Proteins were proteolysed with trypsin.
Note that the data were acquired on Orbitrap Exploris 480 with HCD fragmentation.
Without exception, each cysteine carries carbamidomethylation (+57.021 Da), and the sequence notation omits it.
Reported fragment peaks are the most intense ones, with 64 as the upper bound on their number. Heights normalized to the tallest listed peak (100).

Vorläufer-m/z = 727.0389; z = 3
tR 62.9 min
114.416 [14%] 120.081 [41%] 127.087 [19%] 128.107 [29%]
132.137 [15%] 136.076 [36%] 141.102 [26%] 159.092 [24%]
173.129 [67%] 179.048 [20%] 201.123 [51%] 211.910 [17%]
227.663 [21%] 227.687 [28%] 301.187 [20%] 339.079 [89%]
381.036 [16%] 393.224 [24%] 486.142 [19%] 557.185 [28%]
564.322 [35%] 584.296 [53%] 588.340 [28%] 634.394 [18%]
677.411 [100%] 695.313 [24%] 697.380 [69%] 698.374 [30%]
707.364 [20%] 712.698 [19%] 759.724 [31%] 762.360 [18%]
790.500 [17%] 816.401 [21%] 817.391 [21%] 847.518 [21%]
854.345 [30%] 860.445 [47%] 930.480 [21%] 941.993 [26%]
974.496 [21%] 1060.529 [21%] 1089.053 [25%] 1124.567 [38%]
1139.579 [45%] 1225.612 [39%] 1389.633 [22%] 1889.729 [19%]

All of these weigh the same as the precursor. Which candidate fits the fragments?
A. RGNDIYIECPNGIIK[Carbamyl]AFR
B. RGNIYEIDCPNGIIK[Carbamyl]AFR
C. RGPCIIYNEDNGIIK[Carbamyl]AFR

Best fit: C
Ion types: b and y; matched: 7 for A, 7 for B and 11 for C.

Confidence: 90%
Labelled peaks:
ion	m/z
F immonium	120.081
Y immonium	136.076
y3	393.224
y4	564.322
b5	584.296
y5	677.411
b12++	695.313
b6	697.380
y6	790.500
y7	847.518
b7	860.445
b8	974.496
b12	1389.633